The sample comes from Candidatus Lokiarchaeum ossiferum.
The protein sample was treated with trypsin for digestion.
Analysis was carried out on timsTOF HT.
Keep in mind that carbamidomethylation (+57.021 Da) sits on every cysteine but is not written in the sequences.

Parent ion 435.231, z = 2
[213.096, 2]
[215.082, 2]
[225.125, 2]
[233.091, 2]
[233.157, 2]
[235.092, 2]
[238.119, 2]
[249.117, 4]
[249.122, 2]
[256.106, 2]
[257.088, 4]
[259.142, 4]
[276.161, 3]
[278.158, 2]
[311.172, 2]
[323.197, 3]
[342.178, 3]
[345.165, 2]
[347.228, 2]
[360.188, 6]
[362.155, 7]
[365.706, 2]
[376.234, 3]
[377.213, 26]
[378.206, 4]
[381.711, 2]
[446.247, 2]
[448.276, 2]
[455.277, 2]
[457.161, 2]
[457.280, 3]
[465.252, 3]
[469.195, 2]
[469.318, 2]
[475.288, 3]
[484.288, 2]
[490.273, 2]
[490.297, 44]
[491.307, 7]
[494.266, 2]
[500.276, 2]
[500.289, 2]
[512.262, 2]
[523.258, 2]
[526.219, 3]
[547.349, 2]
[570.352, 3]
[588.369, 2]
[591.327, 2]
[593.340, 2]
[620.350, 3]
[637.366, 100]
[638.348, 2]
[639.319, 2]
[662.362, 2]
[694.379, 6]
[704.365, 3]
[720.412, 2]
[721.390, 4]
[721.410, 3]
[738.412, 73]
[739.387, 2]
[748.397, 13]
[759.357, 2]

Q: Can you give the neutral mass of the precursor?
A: Using (m/z − 1.00728) × 2, the mass is 868.447 Da.

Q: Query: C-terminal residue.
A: Arginine, symbol R.

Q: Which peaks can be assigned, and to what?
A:
y5: 637.37
y6: 738.41
y4: 490.30
y3: 377.21
b3-H2O: 362.16
y3-NH3: 360.19
y2-NH3: 259.14
y6-NH3: 721.39
b2-H2O: 215.08
int(TF): 249.12

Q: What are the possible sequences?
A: MTFLTTR
Probability correct: 99%
Alternatives: none